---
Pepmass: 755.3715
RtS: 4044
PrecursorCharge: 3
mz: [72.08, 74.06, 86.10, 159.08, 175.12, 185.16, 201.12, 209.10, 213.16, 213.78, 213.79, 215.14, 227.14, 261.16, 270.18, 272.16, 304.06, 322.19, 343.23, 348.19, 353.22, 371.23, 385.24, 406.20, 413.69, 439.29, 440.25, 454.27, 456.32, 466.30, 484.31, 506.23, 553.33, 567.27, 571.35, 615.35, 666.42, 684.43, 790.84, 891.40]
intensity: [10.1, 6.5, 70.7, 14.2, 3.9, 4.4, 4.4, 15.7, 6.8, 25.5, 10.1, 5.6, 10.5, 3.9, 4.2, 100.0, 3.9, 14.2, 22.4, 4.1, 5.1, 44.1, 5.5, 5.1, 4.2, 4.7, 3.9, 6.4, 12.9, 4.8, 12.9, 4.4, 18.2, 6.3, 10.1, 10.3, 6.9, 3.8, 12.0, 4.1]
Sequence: TGLVLSLPHGYDGQGPEHSSGR, probability 0.90
Modifications: none | Elemental formula: C97H150N30O33 | Monoisotopic mass: 2263.0982 Da | Error: -2.4 ppm | Matched intensity: 74% | Cleavages seen: 10 of 21 | Protein match: 2-oxoglutarate dehydrogenase, mitochondrial (CNAG_03674, J9VKN8) | Protein's organism: Cryptococcus neoformans | Precursor neutral mass: 2263.093 Da | Order taken from the database: T1-G2, P8-D12, G13-Q14, G15-H18, S19-G21
Peak labels: 72.08 [V immonium] | 74.06 [a1] | 86.10 [L/I immonium] | 159.08 [b2] | 175.12 [y1] | 185.16 [internal LV-CO] | 201.12 [internal LS] | 213.16 [internal LV] | 270.18 [internal GLV] | 272.16 [b3] | 343.23 [a4] | 353.22 [b4-H2O] | 371.23 [b4] | 406.20 [y4] | 413.69 [y8^2+] | 456.32 [a5] | 466.30 [b5-H2O] | 484.31 [b5] | 506.23 [y10^2+] | 553.33 [b6-H2O] | 571.35 [b6] | 666.42 [b7-H2O] | 684.43 [b7] | 790.84 [y15^2+]

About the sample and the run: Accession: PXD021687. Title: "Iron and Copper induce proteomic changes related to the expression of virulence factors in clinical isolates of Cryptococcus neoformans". The sample was sourced from Cryptococcus neoformans VNI. Experimental condition: strain: clinical isolate 2807 (VNI); material: cytoplasmic protein extract of yeast cells; medium: minimal medium. The proteins had been digested by trypsin. The peptides were measured on Q Exactive HF.